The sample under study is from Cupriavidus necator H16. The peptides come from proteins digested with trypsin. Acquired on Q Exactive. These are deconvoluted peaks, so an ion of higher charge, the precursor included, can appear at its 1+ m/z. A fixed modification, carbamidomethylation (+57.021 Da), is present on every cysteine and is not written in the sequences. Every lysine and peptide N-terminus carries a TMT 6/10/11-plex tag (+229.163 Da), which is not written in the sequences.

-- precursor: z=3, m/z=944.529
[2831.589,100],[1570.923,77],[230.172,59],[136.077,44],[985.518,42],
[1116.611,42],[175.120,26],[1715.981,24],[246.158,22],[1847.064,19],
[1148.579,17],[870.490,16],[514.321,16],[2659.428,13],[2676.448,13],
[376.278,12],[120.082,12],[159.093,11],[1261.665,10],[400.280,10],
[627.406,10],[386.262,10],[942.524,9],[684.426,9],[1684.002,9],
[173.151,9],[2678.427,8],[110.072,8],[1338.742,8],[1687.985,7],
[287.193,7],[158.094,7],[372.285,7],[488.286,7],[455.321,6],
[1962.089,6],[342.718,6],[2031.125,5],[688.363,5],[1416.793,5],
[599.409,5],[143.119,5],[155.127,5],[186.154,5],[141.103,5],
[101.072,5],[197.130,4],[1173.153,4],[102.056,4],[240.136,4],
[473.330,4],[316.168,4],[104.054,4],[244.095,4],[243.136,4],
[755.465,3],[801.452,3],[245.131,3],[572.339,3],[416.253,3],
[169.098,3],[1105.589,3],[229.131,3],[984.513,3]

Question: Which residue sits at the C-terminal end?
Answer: R (arginine).

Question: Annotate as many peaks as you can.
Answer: 175.120 y1 +R; 246.158 y2 +A; 488.286 y4 +LE; 688.363 y6 +AE; 801.452 y7 +I; 1116.611 y10 +PFA; 1570.923 y12 +PK; 1684.002 y13 +L; 1847.064 y14 +Y; 1962.089 y15 +D; 287.193 b1 +G; 400.280 b2 +L; 514.321 b3 +N; 627.406 b4 +L; 684.426 b5 +G; 755.465 b6 +A; 870.490 b7 +D; 985.518 b8 +D; 1148.579 b9 +Y; 1261.665 b10 +L; 1715.981 b12 +PK; 2031.125 b15 +PFA; 158.094 y1-NH3; 229.131 y2-NH3; 372.285 a2; 599.409 a4; 1687.985 a12; 2831.589 precursor; 243.136 internal EL; 244.095 internal GAD; 245.131 internal PF; 316.168 internal PFA; 455.321 internal PK; 102.056 immonium E; 120.082 immonium F; 136.077 immonium Y; 230.172 whole tag

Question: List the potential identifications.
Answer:
#1 GLNLGADDYLPKPFAIAELEAR, probability 0.99

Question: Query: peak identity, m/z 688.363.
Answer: The ion observed at m/z 688.363 is y6. It represents the last 6 residues (AELEAR), charge 1+.